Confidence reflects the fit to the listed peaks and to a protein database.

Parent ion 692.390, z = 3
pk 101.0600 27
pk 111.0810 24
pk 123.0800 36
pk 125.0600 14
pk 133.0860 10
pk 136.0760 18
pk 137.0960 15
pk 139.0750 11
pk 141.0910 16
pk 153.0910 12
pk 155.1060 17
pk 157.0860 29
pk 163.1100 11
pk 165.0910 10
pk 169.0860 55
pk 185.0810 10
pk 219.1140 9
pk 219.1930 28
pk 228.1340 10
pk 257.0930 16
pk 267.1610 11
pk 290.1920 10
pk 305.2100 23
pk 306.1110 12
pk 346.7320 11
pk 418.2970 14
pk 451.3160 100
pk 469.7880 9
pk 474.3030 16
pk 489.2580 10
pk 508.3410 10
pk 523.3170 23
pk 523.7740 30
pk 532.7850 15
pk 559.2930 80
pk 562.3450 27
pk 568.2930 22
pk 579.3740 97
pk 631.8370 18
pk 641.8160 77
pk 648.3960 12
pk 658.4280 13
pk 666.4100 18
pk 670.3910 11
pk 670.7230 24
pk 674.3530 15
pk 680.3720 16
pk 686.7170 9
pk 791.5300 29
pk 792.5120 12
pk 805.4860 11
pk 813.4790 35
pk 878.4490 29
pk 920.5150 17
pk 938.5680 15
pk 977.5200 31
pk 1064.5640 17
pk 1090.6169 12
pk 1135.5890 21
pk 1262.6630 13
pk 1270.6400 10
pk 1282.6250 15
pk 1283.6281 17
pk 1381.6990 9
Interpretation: (+304.21)-LFTFPSSADFAIVSIR
Confidence in the match: 90%
Theoretical neutral mass: 2074.1406 Da | Matched intensity: 15% | Cleavages seen: 7 of 15 | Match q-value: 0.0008 | Source protein: Uncharacterized protein (PTTT1_LOCUS45452, A0A8J9X7E8) | Location: 53-68 | Organism: Phaeodactylum tricornutum | Order not fixed by the main ion series: F2-T3, P5-A8, A11-I12, V13-R16
Peaks accounted for: b4 at 813.4790, intact tag at 305.2100, y12++ at 631.8370, b3 at 666.4100, y8 at 920.5150, y4 at 474.3030, b1 at 418.2970, y6 at 658.4280, y12 at 1262.6630, b3-H2O at 648.3960, y7 at 805.4860, b9 at 1270.6400, p-NH3+++ at 686.7170

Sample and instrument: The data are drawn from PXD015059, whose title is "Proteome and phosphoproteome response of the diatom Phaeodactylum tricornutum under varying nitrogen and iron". The sample comes from Phaeodactylum tricornutum. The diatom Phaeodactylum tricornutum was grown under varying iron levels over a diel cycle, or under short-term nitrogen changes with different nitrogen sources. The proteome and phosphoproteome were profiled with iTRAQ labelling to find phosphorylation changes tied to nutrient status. Sample details: material: cells. Peptides were produced with trypsin as the protease. Source instrument: LTQ Orbitrap Velos.